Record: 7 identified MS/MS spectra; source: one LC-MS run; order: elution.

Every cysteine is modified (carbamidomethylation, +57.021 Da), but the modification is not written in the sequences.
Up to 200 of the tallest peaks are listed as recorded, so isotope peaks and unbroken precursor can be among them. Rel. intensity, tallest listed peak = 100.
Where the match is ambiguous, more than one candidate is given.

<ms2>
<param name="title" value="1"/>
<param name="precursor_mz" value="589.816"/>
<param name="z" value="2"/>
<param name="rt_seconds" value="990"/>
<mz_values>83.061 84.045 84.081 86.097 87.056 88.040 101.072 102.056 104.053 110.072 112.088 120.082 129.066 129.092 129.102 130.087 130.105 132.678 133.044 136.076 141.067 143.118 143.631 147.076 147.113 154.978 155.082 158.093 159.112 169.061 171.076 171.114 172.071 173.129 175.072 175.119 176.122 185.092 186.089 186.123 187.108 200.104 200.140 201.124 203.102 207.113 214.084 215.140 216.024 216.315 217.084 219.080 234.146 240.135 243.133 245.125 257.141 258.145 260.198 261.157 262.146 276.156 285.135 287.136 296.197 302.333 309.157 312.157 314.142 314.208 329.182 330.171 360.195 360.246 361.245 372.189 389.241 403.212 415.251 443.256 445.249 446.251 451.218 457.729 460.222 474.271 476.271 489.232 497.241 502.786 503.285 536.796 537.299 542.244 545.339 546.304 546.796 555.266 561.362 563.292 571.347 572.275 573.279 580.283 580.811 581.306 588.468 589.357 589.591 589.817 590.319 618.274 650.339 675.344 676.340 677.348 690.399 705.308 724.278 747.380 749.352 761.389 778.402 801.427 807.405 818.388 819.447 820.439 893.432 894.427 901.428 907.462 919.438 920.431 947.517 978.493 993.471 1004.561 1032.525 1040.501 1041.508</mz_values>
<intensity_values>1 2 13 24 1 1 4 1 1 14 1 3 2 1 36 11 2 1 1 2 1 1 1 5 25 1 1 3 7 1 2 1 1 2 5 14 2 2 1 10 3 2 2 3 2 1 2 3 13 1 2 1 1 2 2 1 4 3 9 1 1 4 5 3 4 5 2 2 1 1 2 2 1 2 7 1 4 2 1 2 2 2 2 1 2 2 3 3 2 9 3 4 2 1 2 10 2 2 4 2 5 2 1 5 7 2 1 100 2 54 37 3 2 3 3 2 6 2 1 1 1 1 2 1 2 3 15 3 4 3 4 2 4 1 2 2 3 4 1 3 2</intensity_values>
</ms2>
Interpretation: SSGKEESITIK (prob. 99%)
Modified residues: none
Residues the ladder does not order: none
Explained peaks:
84.045 → immonium E-H2O
84.081 → immonium K-NH3
86.097 → immonium L/I
102.056 → immonium E
129.102 → y1-H2O
130.087 → y1-NH3
130.105 → y1-H2O 13C
147.076 → a2
147.113 → y1
175.072 → b2
214.084 → b3-H2O
260.198 → y2
361.245 → y3
451.218 → b9-H2O++
460.222 → b9++
474.271 → y8++
489.232 → b5
502.786 → y9++
503.285 → y9++ 13C
546.304 → y10++
561.362 → y5
580.811 → prec-H2O++
589.817 → prec++
590.319 → prec++ 13C
618.274 → b6
690.399 → y6
705.308 → b7
801.427 → y7-H2O
818.388 → b8
819.447 → y7
901.428 → b9-H2O
919.438 → b9
1004.561 → y9
1032.525 → b10

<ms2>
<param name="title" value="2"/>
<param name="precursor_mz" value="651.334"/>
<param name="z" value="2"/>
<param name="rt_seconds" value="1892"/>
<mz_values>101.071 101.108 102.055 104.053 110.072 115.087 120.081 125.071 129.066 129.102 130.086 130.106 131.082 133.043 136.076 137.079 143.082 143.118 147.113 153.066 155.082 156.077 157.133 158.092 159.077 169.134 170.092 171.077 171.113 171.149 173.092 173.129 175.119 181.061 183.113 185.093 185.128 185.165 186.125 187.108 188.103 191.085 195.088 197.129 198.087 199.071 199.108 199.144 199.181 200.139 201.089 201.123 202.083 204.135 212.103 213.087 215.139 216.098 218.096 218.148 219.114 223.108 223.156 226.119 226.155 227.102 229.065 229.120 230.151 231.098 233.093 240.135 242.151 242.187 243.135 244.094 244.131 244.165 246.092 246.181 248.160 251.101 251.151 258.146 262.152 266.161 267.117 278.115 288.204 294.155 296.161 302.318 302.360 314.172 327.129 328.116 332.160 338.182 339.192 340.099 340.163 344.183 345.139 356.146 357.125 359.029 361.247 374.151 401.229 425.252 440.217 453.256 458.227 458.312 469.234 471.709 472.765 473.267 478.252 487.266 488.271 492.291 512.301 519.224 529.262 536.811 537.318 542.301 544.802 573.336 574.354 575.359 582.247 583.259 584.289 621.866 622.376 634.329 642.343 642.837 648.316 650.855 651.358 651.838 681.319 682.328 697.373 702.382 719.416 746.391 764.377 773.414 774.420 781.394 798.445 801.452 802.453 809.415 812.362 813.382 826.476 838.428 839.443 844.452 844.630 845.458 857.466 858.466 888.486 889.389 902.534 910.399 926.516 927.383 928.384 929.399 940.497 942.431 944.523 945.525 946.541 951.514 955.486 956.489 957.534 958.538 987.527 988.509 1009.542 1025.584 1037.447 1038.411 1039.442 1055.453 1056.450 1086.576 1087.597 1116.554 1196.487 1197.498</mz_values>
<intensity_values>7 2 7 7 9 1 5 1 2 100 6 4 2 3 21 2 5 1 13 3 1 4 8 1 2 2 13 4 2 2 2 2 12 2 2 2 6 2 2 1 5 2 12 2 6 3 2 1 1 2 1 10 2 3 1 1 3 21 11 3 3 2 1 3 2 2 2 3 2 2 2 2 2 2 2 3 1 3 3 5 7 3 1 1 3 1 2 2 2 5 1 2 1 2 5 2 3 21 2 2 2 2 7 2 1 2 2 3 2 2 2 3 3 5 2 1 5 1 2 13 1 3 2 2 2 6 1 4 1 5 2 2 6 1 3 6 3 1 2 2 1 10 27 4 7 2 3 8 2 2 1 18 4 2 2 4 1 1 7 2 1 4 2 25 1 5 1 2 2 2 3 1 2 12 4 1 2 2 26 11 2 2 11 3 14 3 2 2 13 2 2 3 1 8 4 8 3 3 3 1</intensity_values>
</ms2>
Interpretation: NTELAAEDAVLR (prob. 90%)
Modified residues: none
Residues the ladder does not order: N1-T2, A9-V10
Explained peaks:
102.055 → immonium E
158.092 → y1-NH3
175.119 → y1
188.103 → a2
198.087 → b2-H2O
199.071 → b2-NH3
216.098 → b2
288.204 → y2
296.161 → internal ELA-H2O
314.172 → internal ELA
327.129 → b3-H2O
328.116 → b3-NH3
344.183 → internal TEL
345.139 → b3
440.217 → b4-H2O
458.227 → b4
458.312 → y4
529.262 → b5
573.336 → y5
702.382 → y6
773.414 → y7
774.420 → y7 13C
844.452 → y8
845.458 → y8 13C
940.497 → y9-NH3
957.534 → y9
958.538 → y9 13C
1086.576 → y10
Another precursor seems to contribute: NMQDMVEDYR (2+, m/z 650.77): b2 246.092, y2 338.182, b3 374.151, y5 681.319, y6 812.362, y7 927.383

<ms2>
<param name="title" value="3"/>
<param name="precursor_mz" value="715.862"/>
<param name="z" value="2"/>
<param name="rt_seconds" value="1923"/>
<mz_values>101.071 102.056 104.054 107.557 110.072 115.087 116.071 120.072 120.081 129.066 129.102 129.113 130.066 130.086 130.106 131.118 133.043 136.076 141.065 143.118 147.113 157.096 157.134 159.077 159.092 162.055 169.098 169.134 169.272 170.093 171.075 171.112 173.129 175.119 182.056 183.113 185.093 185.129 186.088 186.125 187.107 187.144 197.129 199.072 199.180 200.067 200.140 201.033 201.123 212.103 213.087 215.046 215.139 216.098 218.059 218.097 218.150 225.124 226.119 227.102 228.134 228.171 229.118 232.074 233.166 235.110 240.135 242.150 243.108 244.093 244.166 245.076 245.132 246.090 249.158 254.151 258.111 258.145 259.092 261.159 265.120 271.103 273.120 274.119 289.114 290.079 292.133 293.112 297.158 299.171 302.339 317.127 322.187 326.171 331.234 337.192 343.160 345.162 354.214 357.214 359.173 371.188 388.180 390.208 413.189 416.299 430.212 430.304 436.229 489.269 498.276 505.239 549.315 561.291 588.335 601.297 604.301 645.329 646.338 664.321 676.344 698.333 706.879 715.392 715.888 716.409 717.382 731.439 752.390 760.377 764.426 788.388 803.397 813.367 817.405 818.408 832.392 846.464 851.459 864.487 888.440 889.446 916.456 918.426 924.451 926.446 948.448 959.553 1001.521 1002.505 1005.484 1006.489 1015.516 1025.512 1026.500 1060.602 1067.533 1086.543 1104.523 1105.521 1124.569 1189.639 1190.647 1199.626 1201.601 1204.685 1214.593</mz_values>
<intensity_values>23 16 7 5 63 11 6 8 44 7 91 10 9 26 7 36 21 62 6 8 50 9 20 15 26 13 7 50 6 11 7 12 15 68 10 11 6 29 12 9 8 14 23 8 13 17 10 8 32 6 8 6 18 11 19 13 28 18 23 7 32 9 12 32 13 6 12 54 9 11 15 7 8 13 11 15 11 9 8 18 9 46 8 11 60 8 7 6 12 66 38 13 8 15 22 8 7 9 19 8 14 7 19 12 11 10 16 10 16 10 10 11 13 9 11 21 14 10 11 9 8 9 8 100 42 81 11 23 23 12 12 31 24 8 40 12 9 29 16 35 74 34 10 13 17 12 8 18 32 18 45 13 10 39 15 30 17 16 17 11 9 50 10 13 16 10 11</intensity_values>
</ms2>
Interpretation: ACIANLGDQAIER (prob. 85%)
Modified residues: only the fixed ones
Residues the ladder does not order: A1-C2, N5-L6, G7-E12
Explained peaks:
101.071 → immonium Q
102.056 → immonium E
129.113 → immonium R
133.043 → immonium C(cam)
175.119 → y1
232.074 → b2
345.162 → b3
788.388 → y7
1015.516 → y9
1086.543 → y10
1199.626 → y11

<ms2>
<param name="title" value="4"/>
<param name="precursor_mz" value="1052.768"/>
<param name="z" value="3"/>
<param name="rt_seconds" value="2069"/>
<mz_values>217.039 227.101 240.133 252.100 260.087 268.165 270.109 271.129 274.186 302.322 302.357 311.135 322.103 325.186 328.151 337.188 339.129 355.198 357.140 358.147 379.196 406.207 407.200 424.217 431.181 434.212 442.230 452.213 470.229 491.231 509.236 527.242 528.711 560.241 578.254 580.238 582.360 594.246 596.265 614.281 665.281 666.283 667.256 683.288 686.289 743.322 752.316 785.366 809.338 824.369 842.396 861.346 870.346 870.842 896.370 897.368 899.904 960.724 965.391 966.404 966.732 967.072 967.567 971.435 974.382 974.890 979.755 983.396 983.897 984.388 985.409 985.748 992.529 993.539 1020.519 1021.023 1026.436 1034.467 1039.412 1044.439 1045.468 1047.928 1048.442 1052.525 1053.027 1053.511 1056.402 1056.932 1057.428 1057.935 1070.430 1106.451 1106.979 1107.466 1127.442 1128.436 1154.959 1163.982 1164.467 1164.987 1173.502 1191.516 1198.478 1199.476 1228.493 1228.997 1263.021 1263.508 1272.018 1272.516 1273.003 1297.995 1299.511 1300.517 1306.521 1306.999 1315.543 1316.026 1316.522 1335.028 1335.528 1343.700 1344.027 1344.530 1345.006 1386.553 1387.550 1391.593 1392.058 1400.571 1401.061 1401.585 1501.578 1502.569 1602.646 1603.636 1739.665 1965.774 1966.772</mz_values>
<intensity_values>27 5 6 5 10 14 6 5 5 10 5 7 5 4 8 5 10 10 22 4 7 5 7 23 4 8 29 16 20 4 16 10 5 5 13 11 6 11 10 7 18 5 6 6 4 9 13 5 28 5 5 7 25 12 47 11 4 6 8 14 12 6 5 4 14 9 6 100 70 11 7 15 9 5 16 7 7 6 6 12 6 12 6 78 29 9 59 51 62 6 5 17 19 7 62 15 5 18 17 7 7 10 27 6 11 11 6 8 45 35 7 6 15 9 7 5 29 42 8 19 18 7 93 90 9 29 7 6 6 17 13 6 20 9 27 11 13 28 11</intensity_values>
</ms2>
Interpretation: SDGPLGSSEDVFPEHTDSTAACSGSACCVR (prob. 99%)
Modified residues: only the fixed ones
Residues the ladder does not order: S1-D2, P13-E14, V29-R30
Explained peaks:
227.101 → internal PE
260.087 → b3
268.165 → internal GPL
270.109 → internal DGP
274.186 → y2
325.186 → internal GPLG
339.129 → b4-H2O
355.198 → internal PLGS
357.140 → b4
358.147 → b4 13C
434.212 → y3
442.230 → a5
452.213 → b5-H2O
470.229 → b5
509.236 → b6-H2O
527.242 → b6
528.711 → y9++
580.238 → internal PEHTD
594.246 → y4
596.265 → b7-H2O
614.281 → b7
665.281 → y5
666.283 → y5 13C
683.288 → b8-H2O
752.316 → y6
809.338 → y7
861.346 → y16-H2O++
870.346 → y16++
870.842 → y16++ 13C
896.370 → y8
897.368 → y8 13C
966.404 → y27+++
966.732 → y27+++ 13C
967.072 → y27+++ 13C2
974.382 → y18-H2O++
974.890 → y18-H2O++ 13C
983.396 → y18++
983.897 → y18++ 13C
985.409 → y28+++
985.748 → y28+++ 13C
1026.436 → b11-H2O
1044.439 → b11
1047.928 → y19-H2O++
1056.402 → y9
1056.932 → y19++
1057.428 → y19++ 13C
1057.935 → y19++ 13C2
1106.451 → y20++
1127.442 → y10
1128.436 → y10 13C
1154.959 → y21-H2O++
1163.982 → y21++
1173.502 → b12-H2O
1191.516 → b12
1198.478 → y11
1199.476 → y11 13C
1228.493 → y22++
1228.997 → y22++ 13C
1263.021 → y23-H2O++
1272.018 → y23++
1272.516 → y23++ 13C
1299.511 → y12
1300.517 → y12 13C
1306.521 → y24-H2O++
1306.999 → y24-NH3++
1315.543 → y24++
1335.028 → y25-H2O++
1335.528 → y25-H2O++ 13C
1344.027 → y25++
1344.530 → y25++ 13C
1386.553 → y13
1387.550 → y13 13C
1391.593 → y26-H2O++
1392.058 → y26-NH3++
1400.571 → y26++
1501.578 → y14
1502.569 → y14 13C
1602.646 → y15
1603.636 → y15 13C
1739.665 → y16
1965.774 → y18
1966.772 → y18 13C

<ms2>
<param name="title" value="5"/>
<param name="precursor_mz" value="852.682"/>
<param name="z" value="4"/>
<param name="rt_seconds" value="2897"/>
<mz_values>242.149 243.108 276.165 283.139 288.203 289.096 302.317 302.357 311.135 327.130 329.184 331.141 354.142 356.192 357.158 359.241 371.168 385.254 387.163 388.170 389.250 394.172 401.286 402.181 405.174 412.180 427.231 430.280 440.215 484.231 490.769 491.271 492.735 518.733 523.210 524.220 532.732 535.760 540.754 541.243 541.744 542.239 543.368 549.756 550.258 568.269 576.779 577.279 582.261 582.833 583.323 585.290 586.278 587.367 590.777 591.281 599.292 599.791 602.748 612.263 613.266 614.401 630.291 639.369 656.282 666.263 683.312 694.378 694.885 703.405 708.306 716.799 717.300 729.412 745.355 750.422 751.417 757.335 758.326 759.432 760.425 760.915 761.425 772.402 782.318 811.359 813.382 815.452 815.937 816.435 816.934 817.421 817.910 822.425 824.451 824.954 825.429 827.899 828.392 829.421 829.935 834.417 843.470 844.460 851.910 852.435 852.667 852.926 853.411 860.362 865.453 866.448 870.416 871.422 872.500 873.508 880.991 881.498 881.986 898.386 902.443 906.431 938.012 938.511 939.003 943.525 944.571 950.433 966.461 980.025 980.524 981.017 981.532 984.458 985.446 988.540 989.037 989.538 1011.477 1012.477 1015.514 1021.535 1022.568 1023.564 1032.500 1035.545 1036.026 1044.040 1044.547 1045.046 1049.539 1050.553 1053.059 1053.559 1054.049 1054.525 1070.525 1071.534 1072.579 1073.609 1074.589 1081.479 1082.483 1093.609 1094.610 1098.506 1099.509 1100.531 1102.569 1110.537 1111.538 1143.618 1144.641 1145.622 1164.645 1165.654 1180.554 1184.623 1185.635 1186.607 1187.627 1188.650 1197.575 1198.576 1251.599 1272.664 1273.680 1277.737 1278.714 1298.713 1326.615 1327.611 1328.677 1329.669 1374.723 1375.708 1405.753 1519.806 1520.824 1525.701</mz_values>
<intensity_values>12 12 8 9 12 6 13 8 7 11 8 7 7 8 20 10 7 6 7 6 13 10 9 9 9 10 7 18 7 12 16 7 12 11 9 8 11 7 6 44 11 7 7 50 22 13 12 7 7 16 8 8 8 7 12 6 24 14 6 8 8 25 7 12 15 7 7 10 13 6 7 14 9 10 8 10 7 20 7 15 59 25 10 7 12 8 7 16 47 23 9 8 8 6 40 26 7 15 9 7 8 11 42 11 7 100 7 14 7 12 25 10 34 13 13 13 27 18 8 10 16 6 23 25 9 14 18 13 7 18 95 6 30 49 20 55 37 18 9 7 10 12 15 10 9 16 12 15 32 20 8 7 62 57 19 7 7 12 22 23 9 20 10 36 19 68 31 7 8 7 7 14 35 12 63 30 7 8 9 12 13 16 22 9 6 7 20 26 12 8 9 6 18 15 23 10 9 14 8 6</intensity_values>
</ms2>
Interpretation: SLAEMDDTLNNVETNLQNQIAIHNDAIAALR (prob. 90%)
Modified residues: none
Residues the ladder does not order: S1-V12, N24-D25, L30-R31
Explained peaks:
288.203 → y2
329.184 → internal TLN
356.192 → internal NLQ
359.241 → y3
371.168 → internal QNQ
427.231 → internal NQIA
430.280 → y4
490.769 → y9++
491.271 → y9++ 13C
543.368 → y5
582.833 → y11++
614.401 → y6
639.369 → y12++
694.885 → y13-NH3++
703.405 → y13++
760.425 → y14++
815.452 → y15-H2O++
815.937 → y15-NH3++
816.435 → y15-NH3++ 13C
816.934 → y15-NH3++ 13C2
824.451 → y15++
824.954 → y15++ 13C
843.470 → y8
880.991 → y16++
881.498 → y16++ 13C
938.012 → y17++
938.511 → y17++ 13C
980.025 → y18-NH3++
980.524 → y9
981.532 → y9 13C
988.540 → y18++
989.037 → y18++ 13C
989.538 → y18++ 13C2
1044.040 → y19-H2O++
1044.547 → y19-NH3++
1045.046 → y19-NH3++ 13C
1053.059 → y19++
1053.559 → y19++ 13C
1093.609 → y10
1094.610 → y10 13C
1164.645 → y11
1165.654 → y11 13C
1277.737 → y12

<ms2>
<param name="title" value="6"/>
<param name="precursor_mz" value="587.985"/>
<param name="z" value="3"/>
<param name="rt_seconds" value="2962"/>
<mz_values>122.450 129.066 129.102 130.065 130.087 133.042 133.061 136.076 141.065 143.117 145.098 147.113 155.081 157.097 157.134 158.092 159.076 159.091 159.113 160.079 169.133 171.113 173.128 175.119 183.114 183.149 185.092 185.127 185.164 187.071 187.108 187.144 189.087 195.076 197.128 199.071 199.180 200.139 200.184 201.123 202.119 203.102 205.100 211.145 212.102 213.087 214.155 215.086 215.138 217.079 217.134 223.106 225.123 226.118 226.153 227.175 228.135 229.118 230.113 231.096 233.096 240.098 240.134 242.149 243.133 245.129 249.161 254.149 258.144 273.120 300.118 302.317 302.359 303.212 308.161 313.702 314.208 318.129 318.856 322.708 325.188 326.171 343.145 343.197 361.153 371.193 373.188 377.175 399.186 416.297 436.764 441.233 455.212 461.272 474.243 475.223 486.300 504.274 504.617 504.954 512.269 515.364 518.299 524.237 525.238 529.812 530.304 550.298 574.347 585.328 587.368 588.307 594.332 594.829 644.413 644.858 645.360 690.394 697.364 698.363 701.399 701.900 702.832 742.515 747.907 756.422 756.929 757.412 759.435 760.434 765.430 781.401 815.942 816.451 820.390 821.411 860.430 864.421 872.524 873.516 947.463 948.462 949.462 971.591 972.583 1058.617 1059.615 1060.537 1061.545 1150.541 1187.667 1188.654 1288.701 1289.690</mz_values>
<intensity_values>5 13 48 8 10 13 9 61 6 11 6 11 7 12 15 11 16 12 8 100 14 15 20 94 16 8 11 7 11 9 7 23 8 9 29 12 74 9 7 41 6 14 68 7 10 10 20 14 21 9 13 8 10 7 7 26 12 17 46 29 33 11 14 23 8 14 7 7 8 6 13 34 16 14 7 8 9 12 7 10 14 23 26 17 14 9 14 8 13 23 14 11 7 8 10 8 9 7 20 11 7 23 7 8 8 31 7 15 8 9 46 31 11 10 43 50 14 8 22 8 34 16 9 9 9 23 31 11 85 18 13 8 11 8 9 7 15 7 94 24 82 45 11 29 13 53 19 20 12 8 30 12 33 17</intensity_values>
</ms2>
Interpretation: MTQLTESVIDEVLKR (prob. 99%)
Modified residues: none
Residues the ladder does not order: none
Explained peaks:
158.092 → y1-NH3
159.113 → internal SV-CO
175.119 → y1
187.108 → internal SV
187.144 → internal LT-CO
197.128 → internal LT-H2O
200.139 → y3-NH3++
201.123 → internal ID-CO
202.119 → internal TQ-CO
203.102 → internal TE-CO
205.100 → a2
212.102 → internal TQ-H2O
213.087 → internal TE-H2O
214.155 → internal QL-CO
215.086 → b2-H2O
215.138 → internal LT
229.118 → internal ID
230.113 → internal TQ
231.096 → internal TE
233.096 → b2
242.149 → internal QL
300.118 → internal TES-H2O
303.212 → y2
313.702 → y5-H2O++
318.129 → internal TES
322.708 → y5++
325.188 → internal TQL-H2O
343.145 → b3-H2O
343.197 → internal TQL
361.153 → b3
416.297 → y3
436.764 → y7++
474.243 → b4
486.300 → y8++
515.364 → y4
529.812 → y9++
585.328 → y10-H2O++
594.332 → y10++
594.829 → y10++ 13C
644.413 → y5
644.858 → y11++
645.360 → y11++ 13C
701.399 → y12++
701.900 → y12++ 13C
756.422 → y13-H2O++
756.929 → y13-NH3++
759.435 → y6
760.434 → y6 13C
765.430 → y13++
815.942 → y14++
816.451 → y14++ 13C
872.524 → y7
971.591 → y8
1058.617 → y9
1059.615 → y9 13C
1187.667 → y10
1288.701 → y11

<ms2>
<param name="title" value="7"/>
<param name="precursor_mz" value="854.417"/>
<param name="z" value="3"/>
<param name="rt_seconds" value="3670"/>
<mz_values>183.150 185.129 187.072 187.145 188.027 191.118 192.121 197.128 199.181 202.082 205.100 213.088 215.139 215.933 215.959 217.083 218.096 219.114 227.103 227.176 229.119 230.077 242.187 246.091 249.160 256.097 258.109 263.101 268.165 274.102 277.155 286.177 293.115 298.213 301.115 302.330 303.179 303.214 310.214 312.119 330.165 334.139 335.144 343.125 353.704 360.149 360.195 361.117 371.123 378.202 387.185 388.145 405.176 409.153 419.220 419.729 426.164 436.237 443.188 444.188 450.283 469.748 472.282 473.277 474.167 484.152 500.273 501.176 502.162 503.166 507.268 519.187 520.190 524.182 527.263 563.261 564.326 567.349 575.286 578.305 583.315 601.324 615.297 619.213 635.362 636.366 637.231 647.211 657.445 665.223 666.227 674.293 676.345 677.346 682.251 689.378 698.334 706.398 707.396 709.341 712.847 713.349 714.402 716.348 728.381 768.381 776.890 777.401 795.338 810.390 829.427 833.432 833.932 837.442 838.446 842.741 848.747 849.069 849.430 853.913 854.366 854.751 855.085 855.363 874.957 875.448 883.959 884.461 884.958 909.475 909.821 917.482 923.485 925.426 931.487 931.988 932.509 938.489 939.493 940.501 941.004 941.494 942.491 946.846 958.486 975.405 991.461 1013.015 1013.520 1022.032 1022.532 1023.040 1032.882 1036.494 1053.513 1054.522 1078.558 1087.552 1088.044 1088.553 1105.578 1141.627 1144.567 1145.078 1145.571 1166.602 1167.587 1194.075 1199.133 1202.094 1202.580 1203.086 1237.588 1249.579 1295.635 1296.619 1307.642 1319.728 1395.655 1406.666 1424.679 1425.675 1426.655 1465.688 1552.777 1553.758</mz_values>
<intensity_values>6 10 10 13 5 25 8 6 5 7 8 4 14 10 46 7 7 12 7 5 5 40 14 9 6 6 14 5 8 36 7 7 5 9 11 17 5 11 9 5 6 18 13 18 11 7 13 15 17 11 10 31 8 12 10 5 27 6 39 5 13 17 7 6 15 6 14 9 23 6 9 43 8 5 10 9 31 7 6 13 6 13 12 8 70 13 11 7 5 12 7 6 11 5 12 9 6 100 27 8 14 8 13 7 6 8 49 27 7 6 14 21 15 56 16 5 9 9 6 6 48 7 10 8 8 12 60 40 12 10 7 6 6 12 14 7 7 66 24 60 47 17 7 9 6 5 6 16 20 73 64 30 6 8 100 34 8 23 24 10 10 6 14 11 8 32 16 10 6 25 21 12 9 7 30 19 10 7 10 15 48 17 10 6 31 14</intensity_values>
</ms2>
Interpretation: SADNMYLTIKEEIDTMAANFRK (prob. 99%)
Modified residues: none
Residues the ladder does not order: S1-A2, R21-K22
Explained peaks:
187.072 → internal AD
187.145 → internal LT-CO
197.128 → internal LT-H2O
202.082 → internal DN-CO
215.139 → internal LT
217.083 → internal DT
218.096 → internal NM-CO
229.119 → internal ID
230.077 → internal DN
242.187 → internal IK
246.091 → internal NM
249.160 → internal YL-CO
256.097 → b3-H2O
274.102 → b3
277.155 → internal YL
301.115 → internal ADN
303.214 → y2
330.165 → internal IDT
353.704 → y6++
360.149 → a4
360.195 → internal YLT-H2O
361.117 → internal DNM
371.123 → b4-NH3
378.202 → internal YLT
387.185 → internal KEE
388.145 → b4
409.153 → internal NMY
419.220 → y7++
450.283 → y3
469.748 → y8++
500.273 → internal IKEE
501.176 → b5-H2O
502.162 → b5-NH3
503.166 → b5-NH3 13C
519.187 → b5
520.190 → b5 13C
524.182 → internal DNMY
527.263 → y9++
564.326 → y4
575.286 → y10-NH3++
635.362 → y5
636.366 → y5 13C
665.223 → b6-NH3
666.227 → b6-NH3 13C
682.251 → b6
689.378 → y6-NH3
698.334 → b12++
706.398 → y6
707.396 → y6 13C
712.847 → y12++
713.349 → y12++ 13C
768.381 → y13-NH3++
776.890 → y13++
795.338 → b7
833.432 → y14++
833.932 → y14++ 13C
837.442 → y7
838.446 → y7 13C
848.747 → prec-NH3+++
874.957 → y15-H2O++
875.448 → y15-NH3++
883.959 → y15++
884.461 → y15++ 13C
884.958 → y15++ 13C2
931.487 → y16-H2O++
931.988 → y16-H2O++ 13C
938.489 → y8
939.493 → y8 13C
940.501 → y16++
941.004 → y16++ 13C
991.461 → b9-H2O
1013.015 → y17-H2O++
1013.520 → y17-H2O++ 13C
1022.032 → y17++
1022.532 → y17++ 13C
1023.040 → y17++ 13C2
1036.494 → y9-NH3
1053.513 → y9
1054.522 → y9 13C
1078.558 → y18-H2O++
1087.552 → y18++
1088.044 → y18++ 13C
1088.553 → y18++ 13C2
1144.567 → y19++
1145.078 → y19++ 13C
1145.571 → y19++ 13C2
1166.602 → y10
1202.094 → y20++
1249.579 → b11-NH3
1295.635 → y11
1395.655 → b12
1406.666 → y12-H2O
1424.679 → y12
1425.675 → y12 13C
1552.777 → y13

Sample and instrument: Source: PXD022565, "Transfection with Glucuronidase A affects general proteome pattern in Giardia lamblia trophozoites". Biological source: Giardia duodenalis assemblage B. Recorded for this sample: strain: WBC6; material: trophozoites; genotype: wild type (untransfected); medium: modified TYI-S-33. The sample was digested using trypsin. Instrument used: Q Exactive HF. Fragmentation used: HCD.